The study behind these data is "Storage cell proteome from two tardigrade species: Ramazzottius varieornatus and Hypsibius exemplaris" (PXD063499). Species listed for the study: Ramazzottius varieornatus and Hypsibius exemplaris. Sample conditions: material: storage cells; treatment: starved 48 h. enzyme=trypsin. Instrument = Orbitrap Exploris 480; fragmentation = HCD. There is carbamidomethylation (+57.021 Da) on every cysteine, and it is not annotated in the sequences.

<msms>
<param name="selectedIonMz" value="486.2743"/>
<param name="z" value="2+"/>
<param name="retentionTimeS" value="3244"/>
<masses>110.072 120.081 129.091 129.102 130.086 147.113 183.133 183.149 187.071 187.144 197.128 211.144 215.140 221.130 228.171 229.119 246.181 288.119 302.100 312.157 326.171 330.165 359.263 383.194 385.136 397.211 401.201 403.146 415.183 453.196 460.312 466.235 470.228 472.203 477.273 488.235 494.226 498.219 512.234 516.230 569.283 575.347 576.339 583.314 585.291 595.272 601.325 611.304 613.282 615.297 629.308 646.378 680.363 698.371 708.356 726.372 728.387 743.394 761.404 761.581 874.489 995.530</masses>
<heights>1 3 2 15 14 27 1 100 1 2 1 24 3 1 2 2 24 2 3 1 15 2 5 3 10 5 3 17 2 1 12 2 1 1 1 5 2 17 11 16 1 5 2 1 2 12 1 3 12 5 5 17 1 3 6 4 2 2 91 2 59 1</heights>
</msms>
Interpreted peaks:
  129.10 y1-H2O
  130.09 y1-NH3
  147.11 y1
  183.15 a2
  187.07 internal-DA
  187.14 internal-TI-CO
  197.13 internal-TI-H2O
  211.14 b2
  215.14 internal-TI
  228.17 y2-H2O
  229.12 internal-LD
  246.18 y2
  288.12 internal-ADT
  302.10 internal-DAD
  312.16 internal-DTI-H2O
  326.17 b3
  330.17 internal-DTI
  359.26 y3
  397.21 b4
  401.20 internal-ADTI
  403.15 internal-DADT
  415.18 internal-LDAD
  460.31 y4
  477.27 p-H2O^2
  494.23 b5-H2O
  512.23 b5
  585.29 a6
  595.27 b6-H2O
  613.28 b6
  646.38 y6
  698.37 a7
  708.36 b7-H2O
  726.37 b7
  743.39 y7-H2O
  761.40 y7
  874.49 y8
Peptide matches:
1. PLDADTIVK, probability 0.99
Molecular formula: C43H74N10O15; Theoretical neutral mass: 970.5335 Da; Error: +0.6 ppm; Bonds covered: 8 of 8; Order not shown by the fragments: none